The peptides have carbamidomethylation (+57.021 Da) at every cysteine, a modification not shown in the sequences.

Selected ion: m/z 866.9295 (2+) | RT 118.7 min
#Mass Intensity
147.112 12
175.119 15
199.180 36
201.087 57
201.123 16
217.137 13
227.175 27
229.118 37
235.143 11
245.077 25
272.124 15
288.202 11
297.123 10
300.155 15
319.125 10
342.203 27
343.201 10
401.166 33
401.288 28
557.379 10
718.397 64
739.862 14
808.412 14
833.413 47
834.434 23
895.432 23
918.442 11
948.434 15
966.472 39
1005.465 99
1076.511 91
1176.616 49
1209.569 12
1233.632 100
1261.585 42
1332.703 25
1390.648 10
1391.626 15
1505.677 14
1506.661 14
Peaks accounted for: {"147.11": "y1", "201.09": "b2", "272.12": "b3", "300.16": "AEV internal", "401.17": "b4", "808.41": "y7", "895.43": "y8", "966.47": "y9", "1176.62": "y11", "1233.63": "y12", "1332.70": "y13"}
Leading candidate: EAAEVGPLASCSMLGIK (90%)
Mods: only the fixed ones
Molecular formula: C73H125N19O25S2
Calculated monoisotopic mass: 1731.8535 Da
Matched intensity: 33%
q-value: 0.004
Organism: Bdellovibrio bacteriovorus
Observed mass: 1731.844 Da
Order taken from the database: E1-A2, P7-L8, C11-I16

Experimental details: The digest was prepared with trypsin. Acquired with HCD fragmentation.